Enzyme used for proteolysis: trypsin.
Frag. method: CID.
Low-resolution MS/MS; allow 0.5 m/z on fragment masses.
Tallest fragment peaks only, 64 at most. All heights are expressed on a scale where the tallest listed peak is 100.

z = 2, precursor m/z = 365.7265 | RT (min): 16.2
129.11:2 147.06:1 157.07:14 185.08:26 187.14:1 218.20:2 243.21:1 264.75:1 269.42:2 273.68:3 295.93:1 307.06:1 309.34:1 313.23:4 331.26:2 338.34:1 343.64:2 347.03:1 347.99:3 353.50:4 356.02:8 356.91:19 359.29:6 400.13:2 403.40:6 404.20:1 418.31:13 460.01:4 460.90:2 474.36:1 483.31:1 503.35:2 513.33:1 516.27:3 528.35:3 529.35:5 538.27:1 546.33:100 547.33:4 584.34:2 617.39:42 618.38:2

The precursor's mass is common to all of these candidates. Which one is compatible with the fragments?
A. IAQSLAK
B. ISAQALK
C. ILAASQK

Selected: A, IAQSLAK. Matching the b and y ions to the spectrum gives 13 for A, 6 for B and 4 for C.

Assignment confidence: 0.98
Matched peaks: {"a2": 157.07, "b2": 185.08, "y2": 218.20, "y5 2+": 273.68, "precursor-H2O 2+": 356.91, "y4": 418.31, "y5-H2O": 528.35, "y5-NH3": 529.35, "y5": 546.33, "y5 iso1": 547.33, "y6": 617.39, "y6 iso1": 618.38}